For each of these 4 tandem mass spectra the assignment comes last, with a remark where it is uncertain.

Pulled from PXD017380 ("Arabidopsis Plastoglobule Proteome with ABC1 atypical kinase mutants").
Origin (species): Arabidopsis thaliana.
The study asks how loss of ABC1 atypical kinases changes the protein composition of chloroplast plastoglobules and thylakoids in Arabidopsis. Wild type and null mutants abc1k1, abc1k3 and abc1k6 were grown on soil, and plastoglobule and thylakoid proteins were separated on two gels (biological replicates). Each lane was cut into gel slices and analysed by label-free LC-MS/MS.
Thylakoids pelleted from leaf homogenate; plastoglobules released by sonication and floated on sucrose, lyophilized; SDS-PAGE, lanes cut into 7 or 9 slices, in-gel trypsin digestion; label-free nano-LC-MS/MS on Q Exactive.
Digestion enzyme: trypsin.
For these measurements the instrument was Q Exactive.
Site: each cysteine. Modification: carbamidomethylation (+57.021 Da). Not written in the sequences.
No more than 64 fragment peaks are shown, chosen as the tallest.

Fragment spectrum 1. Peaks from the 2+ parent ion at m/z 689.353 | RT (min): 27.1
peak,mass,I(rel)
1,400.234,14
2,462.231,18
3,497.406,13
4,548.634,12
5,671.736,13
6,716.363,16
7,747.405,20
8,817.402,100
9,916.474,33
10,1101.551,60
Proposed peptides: {"LYGQITAACPQR": "85%", "something else": "15%"}
Bonds covered: 4 of 11
Fragment annotation:
mz,ion
400.234,y3
462.231,b4
747.405,b7
916.474,y8
1101.551,y10

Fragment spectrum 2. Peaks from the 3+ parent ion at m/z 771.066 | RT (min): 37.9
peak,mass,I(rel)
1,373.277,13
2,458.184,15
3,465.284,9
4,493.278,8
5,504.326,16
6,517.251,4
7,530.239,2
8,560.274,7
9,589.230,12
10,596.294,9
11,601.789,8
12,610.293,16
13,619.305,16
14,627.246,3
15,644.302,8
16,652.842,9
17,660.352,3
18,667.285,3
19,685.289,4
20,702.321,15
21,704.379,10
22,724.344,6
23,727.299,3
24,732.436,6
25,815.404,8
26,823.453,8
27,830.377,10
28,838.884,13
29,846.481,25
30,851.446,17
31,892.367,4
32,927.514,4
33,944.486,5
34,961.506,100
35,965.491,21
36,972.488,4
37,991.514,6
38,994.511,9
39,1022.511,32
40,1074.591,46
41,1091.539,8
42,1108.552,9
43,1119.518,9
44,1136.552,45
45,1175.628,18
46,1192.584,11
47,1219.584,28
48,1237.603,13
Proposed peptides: unknown

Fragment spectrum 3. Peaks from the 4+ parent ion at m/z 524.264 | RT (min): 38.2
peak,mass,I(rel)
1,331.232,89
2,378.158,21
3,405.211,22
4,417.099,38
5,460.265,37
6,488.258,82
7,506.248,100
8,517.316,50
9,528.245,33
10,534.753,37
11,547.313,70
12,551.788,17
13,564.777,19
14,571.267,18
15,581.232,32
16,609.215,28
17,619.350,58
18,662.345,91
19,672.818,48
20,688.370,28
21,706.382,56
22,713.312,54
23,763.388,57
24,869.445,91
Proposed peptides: unassigned

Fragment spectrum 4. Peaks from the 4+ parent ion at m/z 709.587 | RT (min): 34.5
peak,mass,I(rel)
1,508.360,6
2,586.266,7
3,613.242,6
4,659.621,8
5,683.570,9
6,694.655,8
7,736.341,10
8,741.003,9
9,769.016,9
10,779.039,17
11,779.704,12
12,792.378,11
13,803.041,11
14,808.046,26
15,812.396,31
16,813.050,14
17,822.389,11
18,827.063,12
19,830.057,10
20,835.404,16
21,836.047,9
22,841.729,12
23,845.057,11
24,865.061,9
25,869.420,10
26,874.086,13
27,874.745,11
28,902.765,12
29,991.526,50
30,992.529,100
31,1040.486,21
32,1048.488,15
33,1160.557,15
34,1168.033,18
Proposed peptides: no peptide assigned